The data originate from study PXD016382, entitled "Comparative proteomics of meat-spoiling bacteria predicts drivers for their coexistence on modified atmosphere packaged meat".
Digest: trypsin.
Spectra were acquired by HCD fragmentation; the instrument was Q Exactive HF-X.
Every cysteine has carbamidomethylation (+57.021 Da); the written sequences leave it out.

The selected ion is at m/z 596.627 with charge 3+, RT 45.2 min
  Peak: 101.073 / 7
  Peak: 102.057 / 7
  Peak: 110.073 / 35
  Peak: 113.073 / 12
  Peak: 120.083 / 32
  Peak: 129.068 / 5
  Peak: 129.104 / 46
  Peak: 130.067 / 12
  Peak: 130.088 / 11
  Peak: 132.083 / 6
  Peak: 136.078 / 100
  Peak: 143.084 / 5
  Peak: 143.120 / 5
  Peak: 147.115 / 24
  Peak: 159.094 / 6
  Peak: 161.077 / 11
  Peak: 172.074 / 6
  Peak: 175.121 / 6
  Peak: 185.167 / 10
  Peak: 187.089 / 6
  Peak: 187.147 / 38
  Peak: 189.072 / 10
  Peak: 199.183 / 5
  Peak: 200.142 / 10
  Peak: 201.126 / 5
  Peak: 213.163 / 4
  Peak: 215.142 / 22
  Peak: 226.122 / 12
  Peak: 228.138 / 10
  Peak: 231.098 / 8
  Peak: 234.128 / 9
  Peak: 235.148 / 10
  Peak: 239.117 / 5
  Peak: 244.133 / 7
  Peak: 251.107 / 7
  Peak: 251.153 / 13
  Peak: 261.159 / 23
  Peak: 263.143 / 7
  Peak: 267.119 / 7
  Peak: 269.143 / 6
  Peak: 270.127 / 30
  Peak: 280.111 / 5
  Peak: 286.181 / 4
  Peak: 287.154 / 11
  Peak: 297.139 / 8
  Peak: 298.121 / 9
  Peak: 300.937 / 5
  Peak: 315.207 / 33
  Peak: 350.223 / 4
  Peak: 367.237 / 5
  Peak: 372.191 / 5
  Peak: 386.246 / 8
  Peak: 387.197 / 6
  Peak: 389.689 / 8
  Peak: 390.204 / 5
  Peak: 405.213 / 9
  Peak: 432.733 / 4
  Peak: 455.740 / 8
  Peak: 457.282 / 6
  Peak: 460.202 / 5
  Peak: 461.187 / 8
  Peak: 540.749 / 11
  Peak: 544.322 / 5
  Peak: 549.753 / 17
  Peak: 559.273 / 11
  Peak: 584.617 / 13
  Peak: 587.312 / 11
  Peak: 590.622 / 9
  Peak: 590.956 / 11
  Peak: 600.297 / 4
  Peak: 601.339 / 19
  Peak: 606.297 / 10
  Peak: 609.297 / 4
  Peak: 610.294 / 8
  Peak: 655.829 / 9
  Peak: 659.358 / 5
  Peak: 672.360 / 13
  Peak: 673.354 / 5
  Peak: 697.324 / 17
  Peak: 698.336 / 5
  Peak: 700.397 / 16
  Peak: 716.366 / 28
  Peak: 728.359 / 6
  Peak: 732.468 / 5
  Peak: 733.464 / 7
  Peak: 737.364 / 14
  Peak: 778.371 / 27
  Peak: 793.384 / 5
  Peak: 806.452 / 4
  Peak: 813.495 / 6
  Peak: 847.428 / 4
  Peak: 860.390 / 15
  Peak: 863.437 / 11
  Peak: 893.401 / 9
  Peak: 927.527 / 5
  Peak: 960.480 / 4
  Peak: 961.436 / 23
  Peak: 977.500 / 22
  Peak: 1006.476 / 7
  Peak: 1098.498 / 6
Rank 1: QWYVLHTYSGYENK [0.99]
Molecular formula: C84H114N20O24
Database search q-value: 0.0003
Protein: Transcription termination/antitermination protein NusG (nusG, A0AAW9JSK5)
Position in protein: 9-22
Organism: Carnobacterium maltaromaticum
Fragment matches: immonium Y (136.078), y1-H2O (129.104), immonium H (110.073), y1 (147.115), y8 (961.436), y2 (261.159), y6 (697.324), y9++ (549.753), y7 (860.390), y12++ (737.364), b5-H2O (672.360), prec-H2O+++ isotope (590.956), b4-H2O (559.273), y9-H2O++ (540.749), y1-NH3 (130.088), a2 (287.154), y10++ (606.297), y11++ (655.829), b6-H2O++ (405.213), b2-NH3 (298.121), prec-H2O+++ (590.622), b7-H2O++ (455.740), b3-NH3 (461.187), b2-H2O (297.139), y5 (610.294), y2-NH3 (244.133), a1 (101.073), immonium E (102.057), y3-NH3++ (187.089), y9 (1098.498), y12-H2O++ (728.359), immonium W (159.094), y3 (390.204), y3-H2O (372.191), b3-H2O (460.202), int(VLH) (350.223), b10-H2O++ (609.297)